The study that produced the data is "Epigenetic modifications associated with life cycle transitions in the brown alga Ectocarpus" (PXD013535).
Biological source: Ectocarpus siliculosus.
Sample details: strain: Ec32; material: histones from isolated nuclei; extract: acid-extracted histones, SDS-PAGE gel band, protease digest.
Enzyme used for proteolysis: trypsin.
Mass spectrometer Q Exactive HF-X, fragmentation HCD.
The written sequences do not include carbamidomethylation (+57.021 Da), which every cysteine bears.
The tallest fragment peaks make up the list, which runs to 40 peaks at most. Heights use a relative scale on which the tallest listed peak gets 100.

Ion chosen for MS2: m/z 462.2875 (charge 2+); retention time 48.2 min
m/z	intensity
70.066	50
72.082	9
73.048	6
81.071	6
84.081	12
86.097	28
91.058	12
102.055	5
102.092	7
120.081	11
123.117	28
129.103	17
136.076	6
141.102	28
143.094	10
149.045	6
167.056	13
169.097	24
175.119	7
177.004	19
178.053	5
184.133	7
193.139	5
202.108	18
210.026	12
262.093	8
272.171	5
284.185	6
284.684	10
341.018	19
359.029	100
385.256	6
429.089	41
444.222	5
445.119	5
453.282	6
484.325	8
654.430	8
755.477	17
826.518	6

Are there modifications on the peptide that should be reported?
Nope.

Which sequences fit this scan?
PATGLVLPR
Reliability: 99%

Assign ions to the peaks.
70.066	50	P immonium
72.082	9	V immonium
73.048	6	?
81.071	6	?
84.081	12	?
86.097	28	L/I immonium
91.058	12	?
102.055	5	?
102.092	7	?
120.081	11	?
123.117	28	?
129.103	17	?
136.076	6	?
141.102	28	a2
143.094	10	?
149.045	6	?
167.056	13	?
169.097	24	b2
175.119	7	y1
177.004	19	?
178.053	5	?
184.133	7	?
193.139	5	?
202.108	18	?
210.026	12	?
262.093	8	?
272.171	5	y2
284.185	6	?
284.684	10	?
341.018	19	?
359.029	100	?
385.256	6	y3
429.089	41	?
444.222	5	?
445.119	5	?
453.282	6	p-H2O²⁺
484.325	8	y4
654.430	8	y6
755.477	17	y7
826.518	6	y8

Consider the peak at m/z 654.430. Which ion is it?
Peak m/z 654.430 -> y6: the last 6 residues (GLVLPR), charge 1+.

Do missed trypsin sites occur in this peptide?
Missed sites: 0.